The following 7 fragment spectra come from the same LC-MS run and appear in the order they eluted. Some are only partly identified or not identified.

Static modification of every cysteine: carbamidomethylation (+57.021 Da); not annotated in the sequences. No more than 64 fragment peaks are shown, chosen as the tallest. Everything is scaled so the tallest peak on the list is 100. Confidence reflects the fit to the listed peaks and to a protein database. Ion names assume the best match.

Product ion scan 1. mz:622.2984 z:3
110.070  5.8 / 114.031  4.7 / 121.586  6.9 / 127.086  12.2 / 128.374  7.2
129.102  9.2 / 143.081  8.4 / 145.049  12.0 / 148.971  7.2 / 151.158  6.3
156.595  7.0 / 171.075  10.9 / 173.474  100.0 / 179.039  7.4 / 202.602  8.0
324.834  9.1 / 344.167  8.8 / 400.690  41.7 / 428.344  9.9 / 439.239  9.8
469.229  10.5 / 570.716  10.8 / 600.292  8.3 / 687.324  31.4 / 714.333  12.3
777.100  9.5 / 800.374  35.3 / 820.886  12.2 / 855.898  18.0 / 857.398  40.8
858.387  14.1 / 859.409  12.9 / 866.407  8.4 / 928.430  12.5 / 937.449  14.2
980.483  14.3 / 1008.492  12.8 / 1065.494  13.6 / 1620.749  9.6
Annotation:
ion	m/z
y7	687.32
y7++	344.17
y8 +P(ox)	800.37
y8++	400.69
y9 +G	857.40
y10 +A	928.43
y19++	855.90
b5	439.24
b10	866.41
b11 +A	937.45
b11++	469.23
b12 +A	1008.49
b13 +G	1065.49
y1-H2O	129.10
b17-H2O++	714.33
a2	127.09
a12	980.48
internal-AA	143.08
internal-P(ox)G	171.08
Best match: GPAGRP(ox)GEAGAAGP(ox)P(ox)GPSGEK - 35%

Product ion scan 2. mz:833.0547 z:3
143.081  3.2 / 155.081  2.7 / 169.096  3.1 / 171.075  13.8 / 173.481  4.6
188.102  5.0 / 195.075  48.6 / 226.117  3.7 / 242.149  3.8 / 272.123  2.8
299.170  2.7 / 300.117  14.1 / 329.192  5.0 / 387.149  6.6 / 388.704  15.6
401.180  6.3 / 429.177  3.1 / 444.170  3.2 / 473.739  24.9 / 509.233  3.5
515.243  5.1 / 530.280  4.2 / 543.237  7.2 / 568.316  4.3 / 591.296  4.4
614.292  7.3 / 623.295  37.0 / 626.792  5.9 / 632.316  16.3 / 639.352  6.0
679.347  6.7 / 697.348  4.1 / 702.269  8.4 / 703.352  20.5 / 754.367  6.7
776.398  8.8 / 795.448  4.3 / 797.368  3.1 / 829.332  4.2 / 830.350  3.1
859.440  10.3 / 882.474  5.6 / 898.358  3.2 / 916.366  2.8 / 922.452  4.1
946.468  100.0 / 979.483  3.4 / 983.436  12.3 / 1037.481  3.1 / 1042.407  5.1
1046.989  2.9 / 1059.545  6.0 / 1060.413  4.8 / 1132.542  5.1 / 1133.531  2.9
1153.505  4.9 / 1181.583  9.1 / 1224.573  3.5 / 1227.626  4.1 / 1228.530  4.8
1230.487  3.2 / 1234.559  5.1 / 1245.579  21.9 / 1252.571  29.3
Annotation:
ion	m/z
y3 +GPR	329.19
y6 +GVM(ox)	632.32
y7 +A	703.35
y9 +GV	859.44
y10 +S	946.47
y10++	473.74
y12 +GE	1132.54
y13 +P(ox)	1245.58
y13++	623.30
b5	444.17
b9	797.37
b11 +GE	983.44
b13 +P(ox)G	1153.51
b14 +V	1252.57
b14++	626.79
y6-CH4SO	568.32
y7-CH4SO	639.35
y10-CH4SO	882.47
y13-CH4SO	1181.58
y13-CH4SO++	591.30
y13-H2O++	614.29
b14-H2O	1234.56
a14	1224.57
internal-GP(ox)-CO	143.08
internal-GP	155.08
internal-GP(ox)	171.08
internal-AGP	226.12
internal-TGP(ox)	272.12
internal-GEP(ox)	300.12
internal-DTGP(ox)	387.15
internal-VM(ox)GP	401.18
internal-P(ox)GESGV	543.24
Best match: GDTGP(ox)AGPKGEP(ox)GVP(ox)GESGVAGVM(ox)GPR - 30%; else GDTGPAGP(ox)KGEP(ox)GVP(ox)GESGVAGVM(ox)GPR - 5%
These differ only in where the modification sits.

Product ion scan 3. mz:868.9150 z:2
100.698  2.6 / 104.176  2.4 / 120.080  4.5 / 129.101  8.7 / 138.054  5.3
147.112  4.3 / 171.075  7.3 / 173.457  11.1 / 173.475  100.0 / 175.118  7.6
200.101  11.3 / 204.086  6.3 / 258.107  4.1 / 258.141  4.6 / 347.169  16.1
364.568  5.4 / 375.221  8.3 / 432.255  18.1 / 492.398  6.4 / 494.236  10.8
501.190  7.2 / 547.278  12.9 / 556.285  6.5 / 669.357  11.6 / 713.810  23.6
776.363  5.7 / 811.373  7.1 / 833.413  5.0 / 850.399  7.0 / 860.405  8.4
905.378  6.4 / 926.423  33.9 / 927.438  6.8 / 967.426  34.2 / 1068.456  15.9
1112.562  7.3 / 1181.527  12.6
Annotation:
ion	m/z
y1 +R	175.12
y4 +GVT	432.26
y5 +N(deam)	547.28
y8 +NED	905.38
y9 +Y	1068.46
y10 +I	1181.53
y13++ +PCI	776.36
b5	556.29
b6 +I	669.36
prec-NH3++	860.41
internal-GVT	258.14
Best match: KGPCIIYNEDN(deam)GVTR - 99%
Calculated monoisotopic mass: 1735.8199 Da; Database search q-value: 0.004

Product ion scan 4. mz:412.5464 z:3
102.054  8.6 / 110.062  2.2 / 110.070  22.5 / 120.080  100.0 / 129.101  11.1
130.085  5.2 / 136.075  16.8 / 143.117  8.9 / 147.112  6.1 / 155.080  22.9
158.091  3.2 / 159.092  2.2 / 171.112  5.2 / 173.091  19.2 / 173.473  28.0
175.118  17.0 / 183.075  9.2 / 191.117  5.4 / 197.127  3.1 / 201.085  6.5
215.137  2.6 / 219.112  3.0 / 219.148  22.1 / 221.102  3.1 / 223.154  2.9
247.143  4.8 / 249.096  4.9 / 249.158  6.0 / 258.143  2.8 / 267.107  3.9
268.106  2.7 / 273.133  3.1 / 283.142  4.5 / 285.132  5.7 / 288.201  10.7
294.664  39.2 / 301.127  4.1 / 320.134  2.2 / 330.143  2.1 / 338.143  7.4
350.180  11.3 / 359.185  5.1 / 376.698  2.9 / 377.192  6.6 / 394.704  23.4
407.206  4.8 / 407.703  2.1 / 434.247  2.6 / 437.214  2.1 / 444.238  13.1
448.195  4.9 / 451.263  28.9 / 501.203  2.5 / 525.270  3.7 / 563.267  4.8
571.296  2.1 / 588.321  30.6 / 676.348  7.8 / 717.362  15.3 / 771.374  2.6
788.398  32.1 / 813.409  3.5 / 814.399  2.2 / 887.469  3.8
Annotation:
ion	m/z
y1 +R	175.12
y2 +L	288.20
y3 +Y	451.26
y4 +H	588.32
y4++	294.66
y5 +E	717.36
y5++	359.19
y6 +A	788.40
y6++	394.70
y7 +V	887.47
y7++	444.24
b2 +EA	201.09
y1-NH3	158.09
y4-NH3	571.30
y5-H2O++	350.18
y6-NH3	771.37
b2-H2O	183.08
b3-H2O	330.14
a1	102.05
a2	173.09
internal-VA-CO	143.12
internal-VA	171.11
internal-AF-CO	191.12
internal-AF	219.11
internal-FV-CO	219.15
internal-FV	247.14
internal-EH-H2O	249.10
internal-EH	267.11
internal-HY-CO	273.13
internal-HY	301.13
internal-AEH-H2O	320.13
internal-AEH	338.14
internal-VAEH	437.21
internal-AEHY	501.20
Imm-H	110.07
Imm-F	120.08
Imm-Y	136.08
Best match: EAFVAEHYLR as its M+1 isotope - 99%
Calculated monoisotopic mass: 1233.6142 Da; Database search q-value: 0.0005

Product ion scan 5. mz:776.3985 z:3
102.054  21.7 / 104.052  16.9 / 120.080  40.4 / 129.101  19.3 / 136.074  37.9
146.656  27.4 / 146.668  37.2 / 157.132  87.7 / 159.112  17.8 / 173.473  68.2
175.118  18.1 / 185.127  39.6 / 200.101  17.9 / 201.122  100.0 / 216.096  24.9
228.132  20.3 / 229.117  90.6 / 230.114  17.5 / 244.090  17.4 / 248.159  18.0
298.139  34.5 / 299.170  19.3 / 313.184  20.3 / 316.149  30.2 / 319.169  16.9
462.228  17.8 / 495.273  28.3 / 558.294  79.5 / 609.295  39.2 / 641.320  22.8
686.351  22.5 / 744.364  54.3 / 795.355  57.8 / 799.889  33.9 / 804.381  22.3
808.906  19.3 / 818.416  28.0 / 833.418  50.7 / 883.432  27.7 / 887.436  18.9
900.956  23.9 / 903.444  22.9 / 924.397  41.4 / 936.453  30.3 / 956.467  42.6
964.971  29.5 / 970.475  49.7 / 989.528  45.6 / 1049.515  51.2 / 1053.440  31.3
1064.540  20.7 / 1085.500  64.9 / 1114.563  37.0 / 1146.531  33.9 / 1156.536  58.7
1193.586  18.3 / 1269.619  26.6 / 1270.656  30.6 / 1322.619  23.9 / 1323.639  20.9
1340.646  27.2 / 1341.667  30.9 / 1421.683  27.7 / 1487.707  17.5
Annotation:
ion	m/z
y1 +R	175.12
y3 +GS	319.17
y6 +PAA	558.29
y7 +Q	686.35
y8 +F	833.42
y9 +H	970.48
y10 +N(deam)	1085.50
y11 +A	1156.54
y12 +L	1269.62
y13 +A	1340.65
y14++ +F	744.36
b2 +AL	185.13
b3 +N	299.17
y13-NH3	1323.64
a2	157.13
internal-GAA	200.10
internal-AGS	216.10
internal-ALQ	313.18
Imm-F	120.08
Best match: ALNTGAALQFALAN(deam)HFQPAAGSR - 99%
Calculated monoisotopic mass: 2326.1818 Da; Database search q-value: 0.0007; Protein match: Collagen alpha-3(VI) chain-like protein (ROHU_018803, A0A498NB91); Location: 515-537; Species: Labeo rohita

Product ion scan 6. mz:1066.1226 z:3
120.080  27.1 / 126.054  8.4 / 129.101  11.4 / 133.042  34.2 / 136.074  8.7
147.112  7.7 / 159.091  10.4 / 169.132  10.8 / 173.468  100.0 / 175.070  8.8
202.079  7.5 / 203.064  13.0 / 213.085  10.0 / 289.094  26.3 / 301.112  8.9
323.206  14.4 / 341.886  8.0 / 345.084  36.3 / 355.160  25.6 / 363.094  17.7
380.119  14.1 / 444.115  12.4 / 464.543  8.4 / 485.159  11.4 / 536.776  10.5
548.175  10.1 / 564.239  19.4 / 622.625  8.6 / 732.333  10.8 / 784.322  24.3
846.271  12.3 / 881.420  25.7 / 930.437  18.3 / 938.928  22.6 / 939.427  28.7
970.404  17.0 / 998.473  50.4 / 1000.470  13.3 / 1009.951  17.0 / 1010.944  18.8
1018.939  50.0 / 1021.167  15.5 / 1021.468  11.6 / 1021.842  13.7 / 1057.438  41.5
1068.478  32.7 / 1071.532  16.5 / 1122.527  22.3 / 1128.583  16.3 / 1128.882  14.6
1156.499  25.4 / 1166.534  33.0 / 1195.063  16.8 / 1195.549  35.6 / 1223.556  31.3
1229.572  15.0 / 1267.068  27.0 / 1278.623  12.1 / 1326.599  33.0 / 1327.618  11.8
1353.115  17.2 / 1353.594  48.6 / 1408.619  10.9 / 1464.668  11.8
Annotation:
ion	m/z
y1 +K	147.11
y5	564.24
y7 +GY	784.32
y8 +W	970.40
y9 +S	1057.44
y10 +V	1156.50
y12 +GI	1326.60
y13++ +H	732.33
y16++ +GQL	881.42
y17++ +N(deam)	938.93
y18++ +C	1018.94
y19++ +V	1068.48
y21++ +PV	1166.53
y22++ +G	1195.06
y23++ +G	1223.56
y24++ +S	1267.07
y26++ +GD	1353.12
b2 +DS	203.06
b3 +C	363.09
b5 +QG	548.18
y1-H2O	129.10
y18-H2O++	1009.95
y27-NH3++	1408.62
b3-H2O	345.08
b9-H2O	846.27
a2	175.07
internal-SGG	202.08
internal-CQ	289.09
internal-QGD	301.11
Imm-C(cam)	133.04
Imm-Y	136.07
Imm-W	159.09
y17++ isotope	939.43
Best match: DSCQGDSGGPVVCN(deam)GQLHGIVSWGYGCAEK as its M+1 isotope - 90%
Calculated monoisotopic mass: 3194.3492 Da

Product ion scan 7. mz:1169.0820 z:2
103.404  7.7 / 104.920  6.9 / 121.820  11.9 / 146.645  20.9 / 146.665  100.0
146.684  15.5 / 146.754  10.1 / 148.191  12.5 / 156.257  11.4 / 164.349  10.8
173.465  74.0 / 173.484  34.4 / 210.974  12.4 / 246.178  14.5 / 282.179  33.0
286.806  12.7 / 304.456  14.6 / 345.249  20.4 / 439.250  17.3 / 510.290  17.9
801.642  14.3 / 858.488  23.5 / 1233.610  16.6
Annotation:
ion	m/z
y2 +VK	246.18
y3 +V	345.25
y8	858.49
b3 +APL	282.18
b5 +LD	510.29
internal-PLLD	439.25
Best match: APLLDYSAVDCCIGEEVVVVK as its M+1 isotope - 90%
Calculated monoisotopic mass: 2335.1440 Da; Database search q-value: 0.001

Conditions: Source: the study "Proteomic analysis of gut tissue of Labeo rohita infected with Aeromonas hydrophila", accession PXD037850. The sample was taken from Labeo rohita. SDS lysis, FASP trypsin digestion, C18 tip cleanup; 1 ug peptides on Easy-nLC 1200 with Orbitrap Fusion, 120 min gradient, DDA, label-free quantification. Recorded for this sample: material: intestine tissue; treatment: vehicle (PBS injection); time: 48 hours post infection. Enzyme: trypsin. The fragmentation method was HCD, and the measurements were made on Orbitrap Fusion.